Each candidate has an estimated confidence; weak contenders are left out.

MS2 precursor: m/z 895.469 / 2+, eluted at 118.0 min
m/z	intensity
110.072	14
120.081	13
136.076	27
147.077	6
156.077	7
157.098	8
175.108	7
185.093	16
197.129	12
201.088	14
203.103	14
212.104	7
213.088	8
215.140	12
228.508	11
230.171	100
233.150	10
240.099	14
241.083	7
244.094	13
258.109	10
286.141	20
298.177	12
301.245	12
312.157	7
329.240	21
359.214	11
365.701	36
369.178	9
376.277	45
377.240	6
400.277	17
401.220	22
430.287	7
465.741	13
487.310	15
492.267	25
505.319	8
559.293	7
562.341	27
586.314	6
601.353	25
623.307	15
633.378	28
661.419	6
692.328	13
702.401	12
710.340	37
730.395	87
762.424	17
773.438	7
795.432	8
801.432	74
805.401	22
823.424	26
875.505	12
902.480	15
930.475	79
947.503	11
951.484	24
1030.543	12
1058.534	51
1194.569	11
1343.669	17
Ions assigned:
215.140	y2-H2O
230.171	whole tag
233.150	y2
286.141	internal LGD
301.245	a1
329.240	b1
400.277	b2
487.310	b3
601.353	b4
702.401	a5
730.395	b5
773.438	a6
801.432	b6
902.480	a7
930.475	b7
1030.543	a8
1058.534	b8
1343.669	b11
Suggested sequence: (+229.16)-VASNEAEQLGDLTTL [near certain]
Elemental formula: C73[13C]4H129N18[15N]O29; Theoretical neutral mass: 1788.9308 Da; Intensity explained: 46%; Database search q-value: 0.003; Neutral mass: 1788.923 Da

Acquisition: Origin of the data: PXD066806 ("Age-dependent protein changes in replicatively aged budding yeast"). Species of origin: Saccharomyces cerevisiae. Experimental condition: strain: BY4743 (diploid); material: isolated nuclei. Protein cleavage by trypsin. Instrument: Q Exactive.